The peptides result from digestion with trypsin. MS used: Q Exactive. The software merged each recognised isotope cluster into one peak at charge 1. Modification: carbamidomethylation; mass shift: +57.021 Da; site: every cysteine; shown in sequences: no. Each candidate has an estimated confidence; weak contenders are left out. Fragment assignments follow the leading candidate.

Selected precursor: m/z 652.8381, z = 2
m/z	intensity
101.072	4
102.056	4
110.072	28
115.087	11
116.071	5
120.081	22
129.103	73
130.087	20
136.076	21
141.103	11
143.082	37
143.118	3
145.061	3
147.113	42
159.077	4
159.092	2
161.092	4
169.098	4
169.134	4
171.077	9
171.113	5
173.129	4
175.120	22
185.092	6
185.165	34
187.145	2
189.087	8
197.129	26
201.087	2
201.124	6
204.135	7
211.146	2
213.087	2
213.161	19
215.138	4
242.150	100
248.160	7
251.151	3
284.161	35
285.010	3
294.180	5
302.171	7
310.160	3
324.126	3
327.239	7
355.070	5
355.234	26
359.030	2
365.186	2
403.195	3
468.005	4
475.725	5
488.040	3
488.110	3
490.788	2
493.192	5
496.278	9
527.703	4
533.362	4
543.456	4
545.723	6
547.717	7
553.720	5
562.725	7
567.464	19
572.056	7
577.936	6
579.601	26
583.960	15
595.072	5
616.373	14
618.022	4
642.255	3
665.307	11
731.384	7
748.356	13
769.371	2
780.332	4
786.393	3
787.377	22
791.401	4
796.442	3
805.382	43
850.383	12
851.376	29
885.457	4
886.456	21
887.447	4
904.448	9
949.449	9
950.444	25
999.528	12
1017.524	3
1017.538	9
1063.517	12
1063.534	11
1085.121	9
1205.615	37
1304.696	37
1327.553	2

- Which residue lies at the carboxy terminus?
  Lysine, written K.

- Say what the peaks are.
  147.11 is y1, 365.19 is y3, 665.31 is y5, 780.33 is y6, 851.38 is y7, 950.44 is y8, 475.73 is y8²⁺, 1063.52 is y9, 143.08 is b2, 242.15 is b3, 355.23 is b4, 129.10 is y1-H2O, 130.09 is y1-NH3, 787.38 is y7-CH4SO, 999.53 is y9-CH4SO, 115.09 is a2, 327.24 is a4, 110.07 is imm. H, 136.08 is imm. Y

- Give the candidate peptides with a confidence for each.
  AAVIVAN[Deamidated]HYAM[Oxidation]K
How sure: 98%

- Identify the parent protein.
  Variant surface glycoprotein MITAT 1.2 (P26332), residues 90 to 101.

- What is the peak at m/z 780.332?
  The peak at m/z 780.332 comes from y6, that is, the last 6 residues (NHYAMK), charge 1+.